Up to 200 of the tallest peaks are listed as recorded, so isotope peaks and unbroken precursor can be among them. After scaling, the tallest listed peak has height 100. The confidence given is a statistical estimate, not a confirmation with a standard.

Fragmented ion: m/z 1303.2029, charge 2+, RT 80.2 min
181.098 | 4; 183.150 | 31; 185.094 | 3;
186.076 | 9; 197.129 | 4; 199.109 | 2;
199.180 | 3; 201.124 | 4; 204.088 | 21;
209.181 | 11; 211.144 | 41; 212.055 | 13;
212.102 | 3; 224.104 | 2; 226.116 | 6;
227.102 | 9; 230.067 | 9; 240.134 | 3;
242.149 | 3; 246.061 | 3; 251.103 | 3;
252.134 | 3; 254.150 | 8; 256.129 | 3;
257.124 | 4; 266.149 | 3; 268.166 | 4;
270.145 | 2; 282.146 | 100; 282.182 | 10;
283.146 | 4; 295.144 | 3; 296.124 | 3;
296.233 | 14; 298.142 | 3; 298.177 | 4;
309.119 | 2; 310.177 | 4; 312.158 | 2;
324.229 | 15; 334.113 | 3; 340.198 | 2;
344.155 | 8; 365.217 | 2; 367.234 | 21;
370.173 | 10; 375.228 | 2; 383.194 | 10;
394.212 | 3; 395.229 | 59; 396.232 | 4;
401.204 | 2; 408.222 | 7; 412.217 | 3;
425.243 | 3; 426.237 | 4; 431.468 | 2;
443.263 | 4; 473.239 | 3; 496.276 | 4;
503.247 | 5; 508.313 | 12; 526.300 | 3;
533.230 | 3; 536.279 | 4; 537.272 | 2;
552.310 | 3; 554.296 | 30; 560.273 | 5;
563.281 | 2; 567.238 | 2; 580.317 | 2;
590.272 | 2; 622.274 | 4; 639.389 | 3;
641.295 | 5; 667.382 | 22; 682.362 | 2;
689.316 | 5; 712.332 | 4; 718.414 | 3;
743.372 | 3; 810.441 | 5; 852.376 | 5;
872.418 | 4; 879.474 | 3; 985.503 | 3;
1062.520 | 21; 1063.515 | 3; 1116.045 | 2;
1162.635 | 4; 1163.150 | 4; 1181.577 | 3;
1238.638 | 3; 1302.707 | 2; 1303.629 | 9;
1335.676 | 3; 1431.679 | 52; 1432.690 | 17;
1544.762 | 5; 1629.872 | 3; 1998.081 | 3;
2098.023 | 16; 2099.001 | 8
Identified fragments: 282.15 b3, 395.23 b4, 1431.68 y12, 554.30 internal PLSQQ, 667.38 internal PLSQQI, 367.23 a4, 1062.52 y8, 1432.69 y12 M+1, 324.23 internal PLI, 508.31 b5, 282.18 internal APL, 370.17 internal PTGN, 344.16 internal SQQ, 254.15 a3, 503.25 internal PLYE, 560.27 y4, 852.38 y6, 1544.76 y13, 689.32 y5, 396.23 b4 M+1, 283.15 b3 M+1, 426.24 internal PLSQ, 310.18 y2, 298.18 internal PLS, 473.24 y3, 256.13 internal PTG, 1063.52 y8 M+1, 185.09 b2
What it could be:
1. [Acetyl]-AAPLIPLSQQIPTGNPLYESYYK (confidence 99%)
Mods: acetylation on the N-terminus
Calculated mass: 2604.3476 Da
Organism: Felis catus
Measured neutral mass: 2604.391 Da
Residues whose order the peaks leave open: A1-A2, P6-Q10, P12-N15, P16-L17, Y22-K23

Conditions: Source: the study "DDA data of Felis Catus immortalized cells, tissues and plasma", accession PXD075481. Organism(s): Felis catus. Sample details: material: brain tissue; health: healthy. Peptides were produced with trypsin as the protease. The instrument in this experiment was Q Exactive HF; ions were fragmented by HCD.